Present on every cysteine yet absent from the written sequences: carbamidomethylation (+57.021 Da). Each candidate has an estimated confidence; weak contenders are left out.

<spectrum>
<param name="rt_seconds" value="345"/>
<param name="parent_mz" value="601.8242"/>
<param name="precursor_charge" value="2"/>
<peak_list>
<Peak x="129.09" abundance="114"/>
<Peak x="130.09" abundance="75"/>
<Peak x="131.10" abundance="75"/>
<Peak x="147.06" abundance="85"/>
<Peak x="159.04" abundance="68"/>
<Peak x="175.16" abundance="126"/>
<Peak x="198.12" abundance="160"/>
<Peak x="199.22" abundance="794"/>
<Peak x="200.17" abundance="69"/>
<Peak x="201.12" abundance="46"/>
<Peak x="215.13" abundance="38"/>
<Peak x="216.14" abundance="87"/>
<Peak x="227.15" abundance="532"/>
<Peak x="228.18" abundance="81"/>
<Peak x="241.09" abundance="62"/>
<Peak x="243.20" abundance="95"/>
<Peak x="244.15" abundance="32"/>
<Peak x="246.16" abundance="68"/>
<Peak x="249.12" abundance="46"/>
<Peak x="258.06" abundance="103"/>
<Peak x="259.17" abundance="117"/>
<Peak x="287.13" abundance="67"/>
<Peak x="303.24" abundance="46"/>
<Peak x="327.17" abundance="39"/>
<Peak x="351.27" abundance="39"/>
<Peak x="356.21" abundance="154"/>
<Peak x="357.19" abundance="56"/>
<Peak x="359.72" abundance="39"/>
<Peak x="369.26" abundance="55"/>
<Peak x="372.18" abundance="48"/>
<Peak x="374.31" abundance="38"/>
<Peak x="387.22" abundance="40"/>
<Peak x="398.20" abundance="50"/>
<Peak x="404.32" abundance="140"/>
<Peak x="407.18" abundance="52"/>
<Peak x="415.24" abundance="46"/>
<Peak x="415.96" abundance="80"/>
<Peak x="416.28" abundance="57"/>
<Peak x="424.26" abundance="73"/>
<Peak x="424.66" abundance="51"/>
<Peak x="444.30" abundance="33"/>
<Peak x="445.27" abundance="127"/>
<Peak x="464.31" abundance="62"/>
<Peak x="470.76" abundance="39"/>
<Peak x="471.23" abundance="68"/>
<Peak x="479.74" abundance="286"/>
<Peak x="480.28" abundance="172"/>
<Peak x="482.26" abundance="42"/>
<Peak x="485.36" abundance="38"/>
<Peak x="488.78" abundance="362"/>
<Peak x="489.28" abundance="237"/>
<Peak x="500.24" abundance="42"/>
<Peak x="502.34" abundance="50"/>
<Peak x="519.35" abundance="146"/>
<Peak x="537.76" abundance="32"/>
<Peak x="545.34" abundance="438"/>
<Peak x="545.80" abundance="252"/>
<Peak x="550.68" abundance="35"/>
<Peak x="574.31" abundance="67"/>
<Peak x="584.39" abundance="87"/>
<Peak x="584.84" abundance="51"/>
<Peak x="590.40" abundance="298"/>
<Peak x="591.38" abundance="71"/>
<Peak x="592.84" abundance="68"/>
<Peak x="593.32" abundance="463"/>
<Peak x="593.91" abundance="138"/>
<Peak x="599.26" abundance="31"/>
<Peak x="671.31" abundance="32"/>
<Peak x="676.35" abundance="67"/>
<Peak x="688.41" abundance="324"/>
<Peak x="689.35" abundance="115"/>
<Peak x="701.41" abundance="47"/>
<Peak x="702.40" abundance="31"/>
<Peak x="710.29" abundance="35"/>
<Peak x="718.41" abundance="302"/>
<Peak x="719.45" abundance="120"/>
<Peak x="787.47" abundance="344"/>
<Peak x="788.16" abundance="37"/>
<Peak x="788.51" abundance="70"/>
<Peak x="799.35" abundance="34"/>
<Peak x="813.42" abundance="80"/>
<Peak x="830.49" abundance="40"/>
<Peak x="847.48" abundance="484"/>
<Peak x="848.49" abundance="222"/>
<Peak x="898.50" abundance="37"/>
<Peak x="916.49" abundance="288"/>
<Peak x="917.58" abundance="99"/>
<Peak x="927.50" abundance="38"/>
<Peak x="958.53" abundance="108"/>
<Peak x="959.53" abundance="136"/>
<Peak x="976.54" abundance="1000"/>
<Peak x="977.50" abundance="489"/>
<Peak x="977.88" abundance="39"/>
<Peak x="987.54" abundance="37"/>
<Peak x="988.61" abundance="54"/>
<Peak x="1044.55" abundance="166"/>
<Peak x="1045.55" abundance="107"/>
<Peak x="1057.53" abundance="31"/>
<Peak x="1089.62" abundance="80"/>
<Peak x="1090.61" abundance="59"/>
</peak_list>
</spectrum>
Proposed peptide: LLEEQADTKR
Estimated confidence: near certain
Mods: none
Theoretical neutral mass: 1201.6303 Da
Precursor mass error: +3.0 ppm
Backbone bonds with an ion: 9 of 9
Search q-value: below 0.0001
Source protein: A-type ATP synthase subunit I (Nmar_1693, A9A2R2)
Location: 115-124
Marked peaks:
- y1, 175.16
- y2, 303.24
- y3, 404.32
- y4, 519.35
- y5, 590.40
- y6, 718.41
- y6^2+, 359.72
- y7, 847.48
- y7^2+, 424.26
- y8, 976.54
- y8^2+, 488.78
- y9, 1089.62
- y9^2+, 545.34
- b2, 227.15
- b3, 356.21
- b4, 485.36
- b7, 799.35
- y4-NH3, 502.34
- y6-NH3, 701.41
- y7-NH3, 830.49
- y8-H2O, 958.53
- y8-NH3, 959.53
- a2, 199.22
- y5 M+1, 591.38
- y6 M+1, 719.45
- y7 M+1, 848.49
- y8 M+1, 977.50
- y9 M+1, 1090.61

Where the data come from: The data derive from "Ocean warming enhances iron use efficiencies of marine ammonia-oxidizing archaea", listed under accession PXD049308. The sample was sourced from Nitrosopumilus maritimus SCM1. Sample details: strain: SCM1; material: whole cells; medium: trace metal clean medium with 1 mM ammonia. Digestion of the proteins employed trypsin. Instrument | Orbitrap Fusion. Fragment tolerance: 0.5 m/z.